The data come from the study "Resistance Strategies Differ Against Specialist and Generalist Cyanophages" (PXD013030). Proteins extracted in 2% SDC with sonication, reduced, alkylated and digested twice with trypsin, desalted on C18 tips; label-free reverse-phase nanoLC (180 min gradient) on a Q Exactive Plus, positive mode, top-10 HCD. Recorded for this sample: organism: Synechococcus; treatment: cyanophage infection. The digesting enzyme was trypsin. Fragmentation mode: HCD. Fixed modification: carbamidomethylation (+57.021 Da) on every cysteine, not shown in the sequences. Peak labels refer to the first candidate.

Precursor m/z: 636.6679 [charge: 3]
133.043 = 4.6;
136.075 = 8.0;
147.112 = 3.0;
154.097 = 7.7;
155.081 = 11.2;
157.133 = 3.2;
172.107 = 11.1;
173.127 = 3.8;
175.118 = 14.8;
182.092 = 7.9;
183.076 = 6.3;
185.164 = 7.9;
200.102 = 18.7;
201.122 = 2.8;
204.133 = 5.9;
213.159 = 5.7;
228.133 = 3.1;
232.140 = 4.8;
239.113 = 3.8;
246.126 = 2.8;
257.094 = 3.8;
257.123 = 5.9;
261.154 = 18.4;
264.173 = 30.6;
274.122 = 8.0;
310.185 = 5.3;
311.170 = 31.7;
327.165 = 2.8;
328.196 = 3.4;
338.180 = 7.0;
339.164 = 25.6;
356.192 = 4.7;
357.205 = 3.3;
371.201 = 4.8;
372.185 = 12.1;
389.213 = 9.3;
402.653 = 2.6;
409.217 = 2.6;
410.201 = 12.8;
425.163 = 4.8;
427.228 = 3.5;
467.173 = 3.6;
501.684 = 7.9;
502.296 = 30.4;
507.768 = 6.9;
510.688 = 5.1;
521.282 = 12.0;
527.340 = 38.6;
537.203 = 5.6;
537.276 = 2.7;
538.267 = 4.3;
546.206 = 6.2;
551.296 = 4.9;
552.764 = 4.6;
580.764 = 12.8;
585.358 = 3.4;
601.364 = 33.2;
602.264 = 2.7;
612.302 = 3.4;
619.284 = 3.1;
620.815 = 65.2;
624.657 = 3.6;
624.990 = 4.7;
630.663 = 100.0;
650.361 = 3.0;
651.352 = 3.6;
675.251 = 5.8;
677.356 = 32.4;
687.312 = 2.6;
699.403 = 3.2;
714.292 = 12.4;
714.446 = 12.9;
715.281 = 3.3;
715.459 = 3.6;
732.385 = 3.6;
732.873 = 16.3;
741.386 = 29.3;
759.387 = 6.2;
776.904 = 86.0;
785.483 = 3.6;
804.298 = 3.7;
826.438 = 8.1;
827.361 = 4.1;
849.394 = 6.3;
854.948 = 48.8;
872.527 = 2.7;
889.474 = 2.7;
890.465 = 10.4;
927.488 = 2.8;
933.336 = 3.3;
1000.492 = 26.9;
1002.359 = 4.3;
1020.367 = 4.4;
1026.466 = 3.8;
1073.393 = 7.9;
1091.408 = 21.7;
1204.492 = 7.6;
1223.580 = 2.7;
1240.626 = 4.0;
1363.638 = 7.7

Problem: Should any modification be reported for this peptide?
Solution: None.

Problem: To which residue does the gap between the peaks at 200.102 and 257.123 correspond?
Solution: Measured gap 57.021 versus residue mass 57.021: a match to glycine (G).

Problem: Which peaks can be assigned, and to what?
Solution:
630.663: precursor-H2O+++
776.904: y(14)++
620.815: y(11)++
854.948: y(16)++
527.340: y(4)
677.356: y(12)++
264.173: y(4)++
741.386: y(13)++
339.164: b(4)-NH3
200.102: b(2)
732.873: y(13)-NH3++
175.118: y(1)
410.201: b(5)-NH3
172.107: a(2)
890.465: y(17)++
826.438: y(15)++
182.092: b(2)-H2O
1363.638: b(14)-H2O
338.180: b(4)-H2O
507.768: y(9)++
183.076: b(2)-NH3
257.123: b(3)
551.296: y(15)+++
356.192: b(4)
1240.626: y(11)
239.113: b(3)-H2O
732.385: y(13)-H2O++
427.228: b(5)
328.196: a(4)
612.302: y(11)-NH3++
357.205: y(6)++
228.133: internal AGV
650.361: b(7)-H2O
537.276: b(6)-H2O
409.217: b(5)-H2O

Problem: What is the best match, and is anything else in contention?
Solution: {"QAGVAQLPEATEADPVRR": "almost certain"}